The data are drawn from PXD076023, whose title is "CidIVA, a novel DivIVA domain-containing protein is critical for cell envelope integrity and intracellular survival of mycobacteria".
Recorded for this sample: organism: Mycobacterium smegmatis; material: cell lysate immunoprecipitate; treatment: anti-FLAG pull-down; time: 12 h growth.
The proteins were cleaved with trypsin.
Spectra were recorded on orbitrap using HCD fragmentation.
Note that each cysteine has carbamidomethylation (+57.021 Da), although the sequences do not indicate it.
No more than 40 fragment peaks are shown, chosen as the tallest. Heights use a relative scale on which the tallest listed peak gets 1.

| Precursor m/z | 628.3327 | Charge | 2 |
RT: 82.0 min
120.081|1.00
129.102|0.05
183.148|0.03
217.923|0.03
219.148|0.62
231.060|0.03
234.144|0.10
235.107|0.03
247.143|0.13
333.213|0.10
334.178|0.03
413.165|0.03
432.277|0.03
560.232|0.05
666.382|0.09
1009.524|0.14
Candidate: FVDDISFVVSK
Confidence in the match: 99%
Molecular formula: C59H90N12O18; Mass error: +1.0 ppm; Share of listed intensity explained: 94%; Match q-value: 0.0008; Residues the ladder does not order: F1-V2, D3-I5, S6-F7, S10-K11
Peak annotations: {"imm. F": 120.081, "y(1)-H2O": 129.102, "a(2)": 219.148, "internal DD": 231.060, "y(2)": 234.144, "internal SF": 235.107, "b(2)": 247.143, "y(3)": 333.213, "a(3)": 334.178, "y(4)": 432.277, "y(6)": 666.382, "y(9)": 1009.524}